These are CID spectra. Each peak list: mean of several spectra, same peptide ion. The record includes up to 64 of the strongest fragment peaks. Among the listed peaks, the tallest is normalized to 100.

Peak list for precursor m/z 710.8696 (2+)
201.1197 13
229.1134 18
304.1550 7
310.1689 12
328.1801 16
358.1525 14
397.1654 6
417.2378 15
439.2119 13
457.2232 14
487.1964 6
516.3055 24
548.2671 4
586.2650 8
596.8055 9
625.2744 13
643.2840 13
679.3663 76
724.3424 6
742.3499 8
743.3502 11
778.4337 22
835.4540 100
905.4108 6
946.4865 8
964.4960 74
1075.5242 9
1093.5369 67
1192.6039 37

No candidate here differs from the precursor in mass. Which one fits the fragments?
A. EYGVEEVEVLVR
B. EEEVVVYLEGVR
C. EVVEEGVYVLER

Choice C (EVVEEGVYVLER).

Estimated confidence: 99%
Fragment annotation:
| m/z | ion |
|---|---|
| 201.1197 | a2 |
| 229.1134 | b2 |
| 304.1550 | y2 |
| 310.1689 | b3-18 |
| 328.1801 | b3 |
| 358.1525 | int. VEE |
| 417.2378 | y3 |
| 439.2119 | b4-18 |
| 457.2232 | b4 |
| 516.3055 | y4 |
| 586.2650 | b5 |
| 596.8055 | y10(2+) |
| 625.2744 | b6-18 |
| 643.2840 | b6 |
| 679.3663 | y5 |
| 724.3424 | b7-18 |
| 742.3499 | b7 |
| 778.4337 | y6 |
| 835.4540 | y7 |
| 905.4108 | b8 |
| 946.4865 | y8-18 |
| 964.4960 | y8 |
| 1075.5242 | y9-18 |
| 1093.5369 | y9 |
| 1192.6039 | y10 |